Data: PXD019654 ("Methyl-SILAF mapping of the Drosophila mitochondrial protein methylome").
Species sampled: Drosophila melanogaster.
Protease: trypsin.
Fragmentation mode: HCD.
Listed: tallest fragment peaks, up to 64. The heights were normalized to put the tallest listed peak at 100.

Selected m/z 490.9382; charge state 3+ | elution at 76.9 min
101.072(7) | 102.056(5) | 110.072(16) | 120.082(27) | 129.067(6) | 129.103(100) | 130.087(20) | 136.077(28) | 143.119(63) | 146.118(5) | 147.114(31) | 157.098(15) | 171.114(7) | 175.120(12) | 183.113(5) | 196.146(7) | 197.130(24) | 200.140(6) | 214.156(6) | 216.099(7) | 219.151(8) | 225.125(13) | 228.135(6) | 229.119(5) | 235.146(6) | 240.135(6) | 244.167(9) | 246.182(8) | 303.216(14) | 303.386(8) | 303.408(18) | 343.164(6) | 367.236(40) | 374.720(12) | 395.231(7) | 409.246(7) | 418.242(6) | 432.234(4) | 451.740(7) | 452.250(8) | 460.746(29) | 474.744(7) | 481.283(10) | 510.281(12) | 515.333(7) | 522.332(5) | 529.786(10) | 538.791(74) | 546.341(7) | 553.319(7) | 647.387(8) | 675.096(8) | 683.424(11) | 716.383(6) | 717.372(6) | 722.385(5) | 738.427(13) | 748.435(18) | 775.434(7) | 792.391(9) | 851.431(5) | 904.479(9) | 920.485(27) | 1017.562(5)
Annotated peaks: y1 (147.114) | y2 (303.216) | y3 (418.242) | y4 (546.341) | y5 (647.387) | y6 (748.435) | y6^2 (374.720) | y7^2 (432.234) | y8 (920.485) | y8^2 (460.746) | y9^2 (510.281) | y10^2 (538.791) | b2 (225.125) | b4 (395.231) | b5 (452.250) | y1-H2O (129.103) | y1-NH3 (130.087) | y8-H2O^2 (451.740) | y10-H2O^2 (529.786) | a2 (197.130) | a4 (367.236) | Q immonium (101.072)
Candidates: {"(pyro)-QLGIGVGDTTKDRK": 0.99}
Chemical formula: C62H107N19O22 | Calculated monoisotopic mass: 1469.7838 Da | Protein: GH08937p (ND-24, Q7JYN2) | Protein's organism: Drosophila melanogaster | Neutral mass: 1469.793 Da | Stretches of unproven order: Q1-L2, G3-I4
Probable co-eluting peptide: INDLIESGVKEGAK, 3+, precursor 491.61. Ions: b2 (228.135) | b3 (343.164) | y8 (775.434) | y9 (904.479) | y10 (1017.562)